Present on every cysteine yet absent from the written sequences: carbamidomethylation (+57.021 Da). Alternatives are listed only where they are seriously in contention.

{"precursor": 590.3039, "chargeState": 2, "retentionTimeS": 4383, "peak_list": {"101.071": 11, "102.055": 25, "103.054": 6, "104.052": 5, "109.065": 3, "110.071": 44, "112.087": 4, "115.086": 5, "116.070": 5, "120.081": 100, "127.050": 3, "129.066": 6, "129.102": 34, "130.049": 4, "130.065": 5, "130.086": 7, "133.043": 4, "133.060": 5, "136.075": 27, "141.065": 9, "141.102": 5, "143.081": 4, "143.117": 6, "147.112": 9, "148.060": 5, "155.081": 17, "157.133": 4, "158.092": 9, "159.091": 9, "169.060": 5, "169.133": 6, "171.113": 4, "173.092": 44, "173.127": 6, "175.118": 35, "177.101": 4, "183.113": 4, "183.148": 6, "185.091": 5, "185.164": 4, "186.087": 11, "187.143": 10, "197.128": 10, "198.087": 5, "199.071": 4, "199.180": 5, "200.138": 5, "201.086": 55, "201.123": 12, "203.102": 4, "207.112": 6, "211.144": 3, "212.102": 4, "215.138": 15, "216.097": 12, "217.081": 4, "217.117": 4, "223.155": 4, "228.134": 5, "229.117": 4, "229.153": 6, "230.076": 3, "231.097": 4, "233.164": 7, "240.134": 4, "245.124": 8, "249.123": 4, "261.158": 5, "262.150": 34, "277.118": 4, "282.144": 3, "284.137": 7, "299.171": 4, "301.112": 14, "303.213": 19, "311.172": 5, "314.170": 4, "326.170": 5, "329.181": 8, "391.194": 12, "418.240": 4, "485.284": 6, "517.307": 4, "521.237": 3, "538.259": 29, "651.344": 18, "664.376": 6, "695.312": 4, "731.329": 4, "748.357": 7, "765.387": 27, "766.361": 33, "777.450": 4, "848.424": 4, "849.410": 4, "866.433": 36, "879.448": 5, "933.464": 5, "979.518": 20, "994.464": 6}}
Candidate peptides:
1) AELTNLFESR: 99%
Mods: none; Elemental formula: C51H82N14O18; Share of listed intensity explained: 54%; Bond coverage: 8 of 9; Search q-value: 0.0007; Stretches of unproven order: A1-E2
Peak annotations: imm(F) = 120.081 | b2 = 201.086 | a2 = 173.092 | y7 = 866.433 | y1 = 175.118 | y2 = 262.150 | y4 = 538.259 | y6 = 765.387 | imm(E) = 102.055 | y8 = 979.518 | y5 = 651.344 | int LT = 215.138 | y3 = 391.194 | int TN = 216.097 | int LT-H2O = 197.128 | int LT-CO = 187.143 | y1-NH3 = 158.092 | int LTN = 329.181 | y2-NH3 = 245.124 | int LF-CO = 233.164 | y6-NH3 = 748.357 | int NL-CO = 200.138 | int LF = 261.158 | int TN-H2O = 198.087 | int LTN-H2O = 311.172 | int NL = 228.134 | int FE = 277.118 | b3 = 314.170 | int ES-H2O = 199.071 | imm(R-NH3) = 112.087 | int ES = 217.081 | y7-NH3 = 849.410 | y7-H2O = 848.424 | int FE-CO = 249.123 | y4-NH3 = 521.237

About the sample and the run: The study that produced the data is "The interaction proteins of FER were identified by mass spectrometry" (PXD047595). Species: Arabidopsis thaliana. Digest: trypsin. Note that the data were acquired on Q Exactive Plus with HCD fragmentation.